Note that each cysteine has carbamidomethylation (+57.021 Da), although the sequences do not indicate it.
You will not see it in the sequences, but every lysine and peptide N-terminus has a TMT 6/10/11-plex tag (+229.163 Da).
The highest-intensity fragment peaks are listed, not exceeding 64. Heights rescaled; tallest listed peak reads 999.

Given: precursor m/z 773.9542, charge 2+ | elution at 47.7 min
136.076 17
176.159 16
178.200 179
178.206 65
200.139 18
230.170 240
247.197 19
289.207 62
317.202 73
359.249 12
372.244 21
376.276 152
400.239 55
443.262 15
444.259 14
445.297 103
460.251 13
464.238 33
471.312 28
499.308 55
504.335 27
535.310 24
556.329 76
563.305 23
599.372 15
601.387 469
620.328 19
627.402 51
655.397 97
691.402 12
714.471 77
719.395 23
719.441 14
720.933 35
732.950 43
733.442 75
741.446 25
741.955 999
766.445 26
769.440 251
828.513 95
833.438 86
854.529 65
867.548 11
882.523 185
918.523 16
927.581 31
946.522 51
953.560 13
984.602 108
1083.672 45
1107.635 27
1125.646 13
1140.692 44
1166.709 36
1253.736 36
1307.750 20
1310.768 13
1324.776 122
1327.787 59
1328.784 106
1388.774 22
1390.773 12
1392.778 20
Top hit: SM[+15.9949]VGVNLPQK
Probability: 99%
Modifications: oxidation on M2 | Formula: C62[13C]8H121N15[15N]2O19S | Calculated monoisotopic mass: 1545.8954 Da | Mass error: -1.0 ppm | Matched intensity: 72% | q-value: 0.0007 | From protein: Phosphoglycerate kinase 1 (Pgk1, P09411) | Measured neutral mass: 1545.894 Da | Order not fixed by the main ion series: none
Assigned peaks: 230.17 -> whole tag, 289.21 -> a1, 317.20 -> b1, 359.25 -> y1-NH3, 376.28 -> y1, 400.24 -> b2-CH4SO, 464.24 -> b2, 499.31 -> b3-CH4SO, 504.34 -> y2, 535.31 -> a3, 556.33 -> b4-CH4SO, 563.31 -> b3, 601.39 -> y3, 620.33 -> b4, 655.40 -> b5-CH4SO, 691.40 -> a5, 714.47 -> y4, 719.40 -> b5, 741.96 -> parent-CH4SO++, 769.44 -> b6-CH4SO, 828.51 -> y5, 833.44 -> b6, 882.52 -> b7-CH4SO, 918.52 -> a7, 927.58 -> y6, 946.52 -> b7, 984.60 -> y7, 1083.67 -> y8, 1107.64 -> b9-CH4SO, 1166.71 -> y9-CH4SO

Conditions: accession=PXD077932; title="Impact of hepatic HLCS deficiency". The sample analysed here came from Mus musculus. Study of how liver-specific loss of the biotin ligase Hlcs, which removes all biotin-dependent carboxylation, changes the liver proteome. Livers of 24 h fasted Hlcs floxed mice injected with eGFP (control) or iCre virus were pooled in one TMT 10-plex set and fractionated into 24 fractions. Sample details: run type: fraction series; material: liver; genotype: Hlcs floxed; time: 24 h fasted; tmt mix: eGFP-injected control and iCre-injected Hlcs liver knockout; fraction: 7. The proteins had been digested by trypsin. MS/MS on Orbitrap Fusion Lumos, fragmentation by HCD.